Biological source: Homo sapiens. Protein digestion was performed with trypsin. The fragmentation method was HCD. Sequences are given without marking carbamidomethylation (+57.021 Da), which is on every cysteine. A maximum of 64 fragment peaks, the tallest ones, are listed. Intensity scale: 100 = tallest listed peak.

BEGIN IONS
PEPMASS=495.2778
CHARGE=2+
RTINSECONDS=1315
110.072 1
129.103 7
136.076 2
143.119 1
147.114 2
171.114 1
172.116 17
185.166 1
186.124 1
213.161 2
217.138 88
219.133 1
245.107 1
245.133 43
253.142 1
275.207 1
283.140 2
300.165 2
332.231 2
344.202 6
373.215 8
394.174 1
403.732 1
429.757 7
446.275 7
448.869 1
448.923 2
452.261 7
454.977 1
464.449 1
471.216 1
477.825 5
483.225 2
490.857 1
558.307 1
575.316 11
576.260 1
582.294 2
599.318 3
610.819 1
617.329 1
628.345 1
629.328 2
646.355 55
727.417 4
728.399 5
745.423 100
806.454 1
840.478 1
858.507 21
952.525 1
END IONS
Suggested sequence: MLVAENGKK
Conf.: 0.99
Could also be: none found
Calculated monoisotopic mass: 988.5376 Da; Mass error: +3.5 ppm; Cleavages seen: 8 of 8; From protein: Cyclin-D1-binding protein 1 (CCNDBP1, O95273); Position in protein: 260-268; Species: Homo sapiens; Precursor neutral mass: 988.541 Da
Fragment matches:
* 129.10 = y1-H2O
* 143.12 = internal VA-CO
* 147.11 = y1
* 171.11 = internal VA
* 185.17 = internal LV-CO
* 186.12 = internal GK
* 213.16 = internal LV
* 217.14 = a2
* 245.13 = b2
* 275.21 = y2
* 300.17 = internal NGK
* 332.23 = y3
* 344.20 = b3
* 373.22 = y7^2+
* 429.76 = y8^2+
* 446.28 = y4
* 575.32 = y5
* 628.35 = y6-H2O
* 629.33 = y6-NH3
* 646.36 = y6
* 727.42 = y7-H2O
* 728.40 = y7-NH3
* 745.42 = y7
* 858.51 = y8